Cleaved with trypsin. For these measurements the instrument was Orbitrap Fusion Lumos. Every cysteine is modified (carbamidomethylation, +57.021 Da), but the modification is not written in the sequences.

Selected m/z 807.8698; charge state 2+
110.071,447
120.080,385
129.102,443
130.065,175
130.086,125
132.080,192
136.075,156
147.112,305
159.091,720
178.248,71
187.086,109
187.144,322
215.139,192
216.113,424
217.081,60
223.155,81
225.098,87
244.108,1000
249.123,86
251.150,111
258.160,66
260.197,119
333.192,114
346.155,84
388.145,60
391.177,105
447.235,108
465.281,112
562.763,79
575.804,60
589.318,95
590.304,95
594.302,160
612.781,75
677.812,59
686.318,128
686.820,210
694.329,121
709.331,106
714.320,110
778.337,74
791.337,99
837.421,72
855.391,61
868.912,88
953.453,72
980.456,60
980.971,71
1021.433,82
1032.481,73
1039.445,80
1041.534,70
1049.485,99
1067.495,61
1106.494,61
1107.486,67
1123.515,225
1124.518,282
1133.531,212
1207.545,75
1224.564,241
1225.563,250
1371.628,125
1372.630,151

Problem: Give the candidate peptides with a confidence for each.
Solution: GWFTGNDKDFNWK
Chance of being right: 99%
Alternatives: none in contention

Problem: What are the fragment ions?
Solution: b2 = 244.108, imm W = 159.091, y1-H2O = 129.102, a2 = 216.113, imm F = 120.080, y1 = 147.112, y9 M+1 = 1124.518, y10 M+1 = 1225.563, y10 = 1224.564, y9 = 1123.515, y11²⁺ M+1 = 686.820, y4 = 594.302, y11 M+1 = 1372.630, y11²⁺ = 686.318, y11 = 1371.628, y1-NH3 = 130.086, y2 = 333.192, y3 = 447.235, y5 = 709.331, b3 = 391.177, internal-FT = 249.123, b9 = 1021.433, y10²⁺ = 612.781, y10-NH3 = 1207.545, y6 = 837.421, y9-NH3 = 1106.494, internal-TGND = 388.145, y11-NH3²⁺ = 677.812
Probably co-isolated: TILHFVNSEHLTDDNVAEELK, charge 3, m/z 808.74; its peaks: b2 = 215.139, y2 = 260.197, b4 = 465.281, y5 = 589.318, y9 = 1032.481, b9 = 1041.534, y10 = 1133.531